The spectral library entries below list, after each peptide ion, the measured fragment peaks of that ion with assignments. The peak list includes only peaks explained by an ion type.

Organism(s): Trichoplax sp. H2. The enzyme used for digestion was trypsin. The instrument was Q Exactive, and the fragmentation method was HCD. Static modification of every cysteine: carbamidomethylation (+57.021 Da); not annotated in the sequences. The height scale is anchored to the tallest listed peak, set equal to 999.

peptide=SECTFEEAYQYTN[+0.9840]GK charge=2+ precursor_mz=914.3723
```text
129.102   284 [y1-H2O]
130.085   190 [y1-NH3]
133.043   897 [imm C(cam)]
136.076   815 [imm Y]
189.086   217 [a2]
204.134   978 [y2]
217.082   445 [b2]
319.161   999 [y3]
377.113   320 [b3]
420.209   432 [y4]
583.273   745 [y5]
711.329   189 [y6]
874.388   334 [y7]
945.432   445 [y8]
1074.477   379 [y9]
1350.581   282 [y11]
```
Estimated confidence: near certain

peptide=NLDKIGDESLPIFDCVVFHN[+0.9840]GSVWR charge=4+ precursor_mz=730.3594
```text
200.139   609 [a2]
201.123   999 [int. SL]
211.143   453 [int. LP]
228.133   303 [b2]
229.117   113 [int. LD]
232.110   48 [int. CV-CO]
244.127   48 [int. DK]
245.075   47 [int. DE]
260.105   46 [int. CV]
276.062   52 [int. DC]
343.159   127 [b3]
358.211   123 [int. PIF]
361.195   97 [y2]
375.131   83 [int. DCV]
423.131   225 [int. FDC]
428.704   195 [y7++]
460.264   38 [y3]
473.238   296 [int. PIFD]
477.731   57 [b9-H2O++]
502.238   139 [y8++]
522.198   56 [int. FDCV]
530.263   38 [y4-NH3]
551.773   49 [y9++]
584.340   101 [b5]
604.318   525 [y5]
611.960   377 [y15+++]
612.294   561 [y15+++ iso1]
633.266   91 [int. PIFDC]
681.322   186 [y11++]
719.343   284 [y6]
732.332   87 [int. PIFDCV]
738.834   182 [y12++]
739.333   192 [y12++ iso1]
812.368   755 [y13++]
856.401   426 [y7]
868.411   42 [b8-NH3]
868.907   158 [y14++]
885.433   114 [b8]
917.435   811 [y15++]
954.448   317 [b9-H2O]
972.456   364 [b9]
1003.467   626 [y8]
1067.519   100 [b10-H2O]
1085.538   168 [b10]
1102.541   404 [y9]
1201.601   122 [y10]
1361.632   98 [y11]
1476.668   45 [y12]
```
Estimated confidence: near certain

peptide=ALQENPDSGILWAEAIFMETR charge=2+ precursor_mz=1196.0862
```text
175.118   191 [y1]
185.128   269 [b2]
213.087   70 [int. PD]
227.173   44 [int. IL]
240.098   67 [int. QE-H2O]
242.148   96 [int. LQ]
244.090   52 [int. EN]
258.107   342 [int. QE]
276.166   364 [y2]
300.118   89 [int. PDS]
313.185   293 [b3]
354.139   180 [int. QEN-H2O]
372.151   315 [int. QEN]
387.195   43 [y3-H2O]
405.209   205 [y3]
442.229   253 [b4]
470.222   92 [int. PDSGI]
536.246   268 [y4]
539.245   67 [b5-NH3]
556.272   251 [b5]
583.310   85 [int. PDSGIL]
683.316   647 [y5]
796.396   260 [y6]
867.432   347 [y7]
996.478   338 [y8]
1008.457   63 [b10-NH3]
1025.489   63 [b10]
1067.518   536 [y9]
1253.595   780 [y10]
1366.693   723 [y11]
1479.765   106 [y12]
1738.827   90 [y15]
1835.894   999 [y16]
1949.935   190 [y17]
```
Estimated confidence: near certain

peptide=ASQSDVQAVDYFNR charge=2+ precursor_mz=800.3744
```text
120.081   132 [imm F]
131.081   124 [a2]
136.075   132 [imm Y]
141.066   95 [b2-H2O]
159.076   131 [b2]
175.119   458 [y1]
198.087   179 [int. SQ-H2O]
216.098   346 [int. SQ]
228.133   94 [int. VQ]
269.124   137 [b3-H2O]
287.134   112 [b3]
289.161   134 [y2]
299.171   89 [int. VQA]
302.136   136 [int. SDV]
313.114   157 [int. QSD-H2O]
331.122   90 [int. QSD]
374.166   151 [b4]
436.231   333 [y3]
471.177   298 [b5-H2O]
489.195   129 [b5]
570.254   134 [b6-H2O]
588.261   130 [b6]
599.290   904 [y4]
712.330   146 [y12-H2O++]
714.318   817 [y5]
813.390   721 [y6]
884.426   999 [y7]
995.450   175 [y8-NH3]
1012.484   974 [y8]
1111.549   514 [y9]
1226.585   393 [y10]
1313.624   771 [y11]
```
Estimated confidence: near certain